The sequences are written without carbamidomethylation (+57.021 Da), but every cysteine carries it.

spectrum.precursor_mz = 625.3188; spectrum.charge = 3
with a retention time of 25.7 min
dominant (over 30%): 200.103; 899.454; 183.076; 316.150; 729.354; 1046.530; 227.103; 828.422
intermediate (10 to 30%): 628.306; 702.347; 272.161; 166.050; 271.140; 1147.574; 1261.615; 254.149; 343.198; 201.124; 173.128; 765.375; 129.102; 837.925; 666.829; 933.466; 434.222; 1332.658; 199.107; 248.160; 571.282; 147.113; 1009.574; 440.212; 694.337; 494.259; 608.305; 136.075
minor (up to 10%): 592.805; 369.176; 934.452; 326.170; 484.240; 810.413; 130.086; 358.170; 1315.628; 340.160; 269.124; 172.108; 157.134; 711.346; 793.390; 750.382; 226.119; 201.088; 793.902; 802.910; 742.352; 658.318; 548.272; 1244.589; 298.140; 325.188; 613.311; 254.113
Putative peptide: AQASLAANTFAVTGHGETK (99%)
Chemical formula: C80H128N24O28 | Error: +0.8 ppm | Matched intensity: 70% | Cleavages seen: 16 of 18 | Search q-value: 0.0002
Fragment annotation:
* 147.11 = y1
* 248.16 = y2
* 434.22 = y4
* 571.28 = y5
* 628.31 = y6
* 729.35 = y7
* 899.45 = y9
* 1147.57 = y11
* 1261.62 = y12
* 1332.66 = y13
* 666.83 = y13 2+
* 702.35 = y14 2+
* 837.93 = y17 2+
* 200.10 = b2
* 271.14 = b3
* 358.17 = b4
* 828.42 = b9
* 1046.53 = b11
* 129.10 = y1-H2O
* 130.09 = y1-NH3
* 711.35 = y7-H2O
* 1244.59 = y12-NH3
* 1315.63 = y13-NH3
* 658.32 = y13-NH3 2+
* 750.38 = y15-NH3 2+
* 793.90 = y16-NH3 2+
* 183.08 = b2-NH3
* 254.11 = b3-NH3
* 340.16 = b4-H2O
* 810.41 = b9-H2O
* 172.11 = a2
* 173.13 = int. SL-CO
* 201.12 = int. SL
* 254.15 = int. ASL-H2O
* 272.16 = int. ASL
* 343.20 = int. ASLA

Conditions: Proteolytic enzyme: trypsin. Acquisition instrument: Q Exactive Plus.